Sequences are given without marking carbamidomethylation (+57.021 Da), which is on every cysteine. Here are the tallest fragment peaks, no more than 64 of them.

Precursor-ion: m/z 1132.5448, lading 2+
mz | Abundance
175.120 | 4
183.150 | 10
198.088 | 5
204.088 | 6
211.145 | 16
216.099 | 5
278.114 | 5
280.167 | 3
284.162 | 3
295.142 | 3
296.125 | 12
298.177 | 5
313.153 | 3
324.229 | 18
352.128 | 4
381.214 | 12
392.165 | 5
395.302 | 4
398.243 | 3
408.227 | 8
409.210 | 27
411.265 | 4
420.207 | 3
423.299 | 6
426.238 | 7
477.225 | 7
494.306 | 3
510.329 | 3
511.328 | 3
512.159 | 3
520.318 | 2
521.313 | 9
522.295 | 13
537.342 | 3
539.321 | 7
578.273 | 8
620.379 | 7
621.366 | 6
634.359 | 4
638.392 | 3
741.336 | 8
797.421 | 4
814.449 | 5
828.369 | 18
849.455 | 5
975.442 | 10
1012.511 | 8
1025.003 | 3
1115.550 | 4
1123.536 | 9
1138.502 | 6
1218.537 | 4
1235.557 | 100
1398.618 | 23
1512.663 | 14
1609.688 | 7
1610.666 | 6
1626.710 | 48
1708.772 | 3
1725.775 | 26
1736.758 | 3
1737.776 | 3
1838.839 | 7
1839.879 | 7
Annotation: y(1) +R at 175.120 | y(3) +NM at 420.207 | y(4) +G at 477.225 | y(5) +T at 578.273 | y(6) +Y at 741.336 | y(7) +S at 828.369 | y(8) +F at 975.442 | y(9) +Y at 1138.502 | y(10) +P at 1235.557 | y(11) +Y at 1398.618 | y(12) +N at 1512.663 | y(13) +N at 1626.710 | y(14) +V at 1725.775 | y(17)²⁺ +PLL at 1025.003 | b(2) +QS at 216.099 | b(3) +P at 313.153 | b(4) +L at 426.238 | b(5) +L at 539.321 | b(6) +V at 638.392 | y(10)-NH3 at 1218.537 | y(13)-NH3 at 1609.688 | b(2)-H2O at 198.088 | b(3)-H2O at 295.142 | b(3)-NH3 at 296.125 | b(4)-H2O at 408.227 | b(4)-NH3 at 409.210 | b(5)-H2O at 521.313 | b(5)-NH3 at 522.295 | b(6)-H2O at 620.379 | b(6)-NH3 at 621.366 | b(8)-NH3 at 849.455 | b(9)-NH3 at 1012.511 | a(4) at 398.243 | a(5) at 511.328 | prec-H2O²⁺ at 1123.536 | PL-CO internal at 183.150 | PL internal at 211.145 | NY internal at 278.114 | SPL-H2O internal at 280.167 | SPL internal at 298.177 | PLL internal at 324.229 | SPLL internal at 411.265 | PLLV internal at 423.299 | PLLVN internal at 537.342
Top hit: QSPLLVNNYPYFSYTGNMR
Confidence in the match: 0.99
PTMs: none; Formula: C103H150N26O30S; Monoisotopic mass: 2263.0732 Da; Share of listed intensity explained: 85%; Bonds covered: 16 of 18; Neutral mass: 2263.075 Da; Order not shown by the fragments: Q1-S2, N17-M18

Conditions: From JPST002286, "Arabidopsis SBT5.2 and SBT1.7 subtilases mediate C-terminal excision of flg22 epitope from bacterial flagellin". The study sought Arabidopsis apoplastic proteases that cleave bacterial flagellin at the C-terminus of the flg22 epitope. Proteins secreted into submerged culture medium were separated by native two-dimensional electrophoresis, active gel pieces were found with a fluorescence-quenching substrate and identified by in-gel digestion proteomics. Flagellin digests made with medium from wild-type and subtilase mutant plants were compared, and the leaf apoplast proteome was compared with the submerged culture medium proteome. Recorded for this sample: organism: Arabidopsis thaliana; strain: Columbia; material: submerged culture medium; genotype: wild type; medium: B5 liquid medium with 1% sucrose; extract: Lys-C/trypsin digest. Proteolytic enzyme: trypsin. Fragmentation was carried out by HCD, with Q Exactive as the instrument.